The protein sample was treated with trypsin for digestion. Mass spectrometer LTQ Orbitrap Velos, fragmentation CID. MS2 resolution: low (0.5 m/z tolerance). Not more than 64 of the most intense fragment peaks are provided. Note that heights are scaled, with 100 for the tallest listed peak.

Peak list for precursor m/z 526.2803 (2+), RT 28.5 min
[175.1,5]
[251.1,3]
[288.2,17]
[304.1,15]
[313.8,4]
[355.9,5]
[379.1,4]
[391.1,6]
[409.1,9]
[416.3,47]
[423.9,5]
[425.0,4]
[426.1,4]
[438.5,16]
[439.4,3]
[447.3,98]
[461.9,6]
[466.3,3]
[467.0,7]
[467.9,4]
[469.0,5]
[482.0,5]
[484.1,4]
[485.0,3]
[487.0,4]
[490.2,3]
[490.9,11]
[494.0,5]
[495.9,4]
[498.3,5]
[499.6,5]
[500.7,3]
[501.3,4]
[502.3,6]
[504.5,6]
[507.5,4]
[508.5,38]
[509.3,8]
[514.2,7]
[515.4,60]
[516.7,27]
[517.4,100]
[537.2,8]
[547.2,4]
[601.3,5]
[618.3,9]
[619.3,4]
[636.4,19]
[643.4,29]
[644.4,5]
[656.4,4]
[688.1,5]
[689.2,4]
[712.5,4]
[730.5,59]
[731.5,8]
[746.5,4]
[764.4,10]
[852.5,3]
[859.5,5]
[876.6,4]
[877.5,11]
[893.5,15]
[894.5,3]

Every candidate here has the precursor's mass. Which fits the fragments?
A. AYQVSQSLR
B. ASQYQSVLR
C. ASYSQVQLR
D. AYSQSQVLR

C, that is, ASYSQVQLR. Matched b and y ions by option: 8 for A, 7 for B, 14 for C and 9 for D.

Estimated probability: 99%
Peaks accounted for: 175.1 y(1)+, 288.2 y(2)+, 304.1 b(3)-H2O+, 409.1 b(4)+, 416.3 y(3)+, 438.5 y(7)-H2O++, 447.3 y(7)++, 490.9 y(8)++, 498.3 y(4)-NH3+, 515.4 y(4)+, 517.4 precursor-H2O++, 537.2 b(5)+, 618.3 b(6)-H2O+, 636.4 b(6)+, 643.4 y(5)+, 644.4 y(5)+ M+1, 712.5 y(6)-H2O+, 730.5 y(6)+, 731.5 y(6)+ M+1, 746.5 b(7)-H2O+, 764.4 b(7)+, 859.5 b(8)-H2O+, 877.5 b(8)+, 893.5 y(7)+, 894.5 y(7)+ M+1